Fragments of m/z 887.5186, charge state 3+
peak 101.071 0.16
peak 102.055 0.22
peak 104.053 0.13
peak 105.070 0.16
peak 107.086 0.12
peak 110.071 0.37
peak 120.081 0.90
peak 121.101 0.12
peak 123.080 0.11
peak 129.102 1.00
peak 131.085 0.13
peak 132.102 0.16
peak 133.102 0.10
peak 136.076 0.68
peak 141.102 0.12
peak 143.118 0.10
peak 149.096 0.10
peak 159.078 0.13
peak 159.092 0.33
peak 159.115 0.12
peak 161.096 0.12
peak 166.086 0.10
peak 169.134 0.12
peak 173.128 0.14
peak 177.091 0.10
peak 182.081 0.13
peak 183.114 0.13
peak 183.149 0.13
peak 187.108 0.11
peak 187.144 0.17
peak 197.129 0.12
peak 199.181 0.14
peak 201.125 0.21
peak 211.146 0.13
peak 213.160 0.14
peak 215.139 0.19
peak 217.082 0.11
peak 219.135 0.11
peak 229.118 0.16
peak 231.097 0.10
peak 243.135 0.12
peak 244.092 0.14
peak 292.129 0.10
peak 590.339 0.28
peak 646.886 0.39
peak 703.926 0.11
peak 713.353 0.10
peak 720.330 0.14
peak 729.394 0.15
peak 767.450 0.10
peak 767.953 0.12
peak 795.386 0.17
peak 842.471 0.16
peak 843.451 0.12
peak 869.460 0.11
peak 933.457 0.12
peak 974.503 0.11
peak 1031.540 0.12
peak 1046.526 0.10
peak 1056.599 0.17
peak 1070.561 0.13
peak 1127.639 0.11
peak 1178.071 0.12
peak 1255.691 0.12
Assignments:
  646.886 b11^2
  590.339 b10^2
  102.055 imm(E)
  1056.599 y9
  101.071 imm(Q)
  132.102 y1
  842.471 y7
  729.394 y6
  211.146 b2
  183.149 a2
  1255.691 y11
  767.953 b13^2 isotope
  1127.639 y10
  767.450 b13^2
Rank 1: IPRKEVEVVEIIQATIIRQNQAL (highly likely)
PTMs: none
Formula: C118H206N34O35
Precursor error: -1.7 ppm
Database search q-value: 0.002
Source protein: Major vault protein (MVP, Q14764)
Location: 152-174
Species: Homo sapiens
Observed mass: 2659.534 Da

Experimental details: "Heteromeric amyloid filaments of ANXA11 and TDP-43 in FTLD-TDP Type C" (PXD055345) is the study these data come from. The sample material stems from Homo sapiens. Conditions of this sample: material: prefrontal cortex, sarkosyl-insoluble filament extract; clinical group: FTLD-TDP type C; extract: sarkosyl-insoluble, chymotrypsin digest; fraction: 5. Enzyme used for proteolysis: chymotrypsin. Tandem mass spectra were obtained on Q Exactive Plus by means of HCD fragmentation.